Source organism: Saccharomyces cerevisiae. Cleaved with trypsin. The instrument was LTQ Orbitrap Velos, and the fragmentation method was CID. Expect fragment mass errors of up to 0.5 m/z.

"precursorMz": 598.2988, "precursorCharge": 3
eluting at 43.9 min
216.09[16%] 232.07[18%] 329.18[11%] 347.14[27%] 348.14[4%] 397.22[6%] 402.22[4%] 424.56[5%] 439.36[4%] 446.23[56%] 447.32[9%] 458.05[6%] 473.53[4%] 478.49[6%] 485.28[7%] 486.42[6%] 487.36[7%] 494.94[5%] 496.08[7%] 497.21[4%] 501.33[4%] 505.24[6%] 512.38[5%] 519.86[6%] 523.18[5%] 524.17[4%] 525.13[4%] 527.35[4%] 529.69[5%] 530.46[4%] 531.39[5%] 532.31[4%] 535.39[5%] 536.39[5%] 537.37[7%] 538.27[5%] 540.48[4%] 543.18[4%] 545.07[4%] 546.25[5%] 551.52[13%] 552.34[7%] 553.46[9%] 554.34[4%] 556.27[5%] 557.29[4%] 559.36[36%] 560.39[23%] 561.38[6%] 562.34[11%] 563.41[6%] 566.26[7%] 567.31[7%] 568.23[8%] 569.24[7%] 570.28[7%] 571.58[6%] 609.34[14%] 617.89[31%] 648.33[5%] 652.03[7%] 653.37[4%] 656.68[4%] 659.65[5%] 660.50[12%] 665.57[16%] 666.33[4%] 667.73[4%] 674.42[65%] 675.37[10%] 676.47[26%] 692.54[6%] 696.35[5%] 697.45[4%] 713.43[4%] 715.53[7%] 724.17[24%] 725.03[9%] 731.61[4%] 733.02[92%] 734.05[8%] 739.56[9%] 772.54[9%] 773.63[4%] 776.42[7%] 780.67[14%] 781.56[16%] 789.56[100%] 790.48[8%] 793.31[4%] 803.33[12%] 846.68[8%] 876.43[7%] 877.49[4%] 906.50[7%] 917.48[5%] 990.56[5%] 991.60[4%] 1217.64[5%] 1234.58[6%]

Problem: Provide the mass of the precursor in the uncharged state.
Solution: Using (m/z − 1.00728) × 3, the mass is 1791.875 Da.

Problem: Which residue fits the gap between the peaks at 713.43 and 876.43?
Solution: The interval measures 163.00 and matches tyrosine (Y), residue mass 163.06.

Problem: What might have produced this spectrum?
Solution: TNIIRDYNEDLVDGR
Confidence: 0.99

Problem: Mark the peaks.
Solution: 232.07 is y_2, 347.14 is y_3, 446.23 is y_4, 559.36 is y_5, 803.33 is y_7, 402.22 is y_7(2+), 917.48 is y_8, 676.47 is y_11(2+), 733.02 is y_12(2+), 789.56 is y_13(2+), 216.09 is b_2, 329.18 is b_3, 713.43 is b_6, 876.43 is b_7, 990.56 is b_8, 1234.58 is b_10, 617.89 is b_10(2+), 781.56 is b_13(2+), 696.35 is b_6-NH3, 551.52 is b_9-H2O(2+), 665.57 is b_11-H2O(2+), 772.54 is b_13-H2O(2+), 674.42 is y_6 or b_11(2+), 724.17 is b_12(2+) or y_12-H2O(2+), 447.32 is y_4 13C, 877.49 is b_7 13C, 991.60 is b_8 13C

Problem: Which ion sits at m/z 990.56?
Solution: Assignment for m/z 990.56: b_8, i.e. the first 8 residues (TNIIRDYN), charge 1+.

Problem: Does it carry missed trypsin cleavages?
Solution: Cleavage was missed after R5, for a total of 1.

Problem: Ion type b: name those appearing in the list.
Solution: b2, b3, b6, b7, b8, b10 and b13.

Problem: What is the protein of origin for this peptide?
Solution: Squalene synthase ERG9 (ERG9, P29704), residues 221 to 235.